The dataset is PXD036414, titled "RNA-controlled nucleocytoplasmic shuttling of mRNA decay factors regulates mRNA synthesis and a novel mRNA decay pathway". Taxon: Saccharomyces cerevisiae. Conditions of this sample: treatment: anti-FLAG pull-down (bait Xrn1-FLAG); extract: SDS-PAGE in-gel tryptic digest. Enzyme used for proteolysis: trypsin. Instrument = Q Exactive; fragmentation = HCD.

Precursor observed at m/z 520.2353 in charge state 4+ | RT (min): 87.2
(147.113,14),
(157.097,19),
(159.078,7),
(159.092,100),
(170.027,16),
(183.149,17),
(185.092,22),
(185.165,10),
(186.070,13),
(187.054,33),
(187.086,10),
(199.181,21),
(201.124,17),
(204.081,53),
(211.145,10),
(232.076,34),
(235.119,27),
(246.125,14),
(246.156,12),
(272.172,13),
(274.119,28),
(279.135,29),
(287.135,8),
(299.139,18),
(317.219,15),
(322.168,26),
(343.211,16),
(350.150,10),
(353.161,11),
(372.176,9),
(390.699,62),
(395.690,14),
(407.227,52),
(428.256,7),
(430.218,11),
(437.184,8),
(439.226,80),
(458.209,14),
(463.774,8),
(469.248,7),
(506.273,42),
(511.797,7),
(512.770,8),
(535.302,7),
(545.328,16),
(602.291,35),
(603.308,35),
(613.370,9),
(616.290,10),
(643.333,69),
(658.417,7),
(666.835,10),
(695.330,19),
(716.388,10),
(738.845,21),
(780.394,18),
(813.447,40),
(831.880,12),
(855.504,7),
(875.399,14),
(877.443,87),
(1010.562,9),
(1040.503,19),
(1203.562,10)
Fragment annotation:
159.092	immonium W
877.443	y_7
439.226	y_7²⁺
643.333	y_5
390.699	y_6²⁺
204.081	a_2
506.273	y_4
602.291	y_9²⁺
232.076	b_2
274.119	internal-SW
235.119	internal-PH
322.168	y_5²⁺
185.092	internal-PS
738.845	y_11²⁺
1040.503	y_8
695.330	y_10²⁺
157.097	internal-PS-CO
780.394	y_6
343.211	y_3
246.125	internal-SW-CO
875.399	y_13²⁺
272.172	y_2
831.880	y_12²⁺
350.150	internal-WY
616.290	y_14³⁺
1203.562	y_9
372.176	internal-PHH
437.184	internal-SWY
Proposed sequence: GC[Propionamide]PSWSWYYPHHYAPR
Match confidence: 75%
Other possibilities: something unlisted (25%)
Observed mass: 2076.912 Da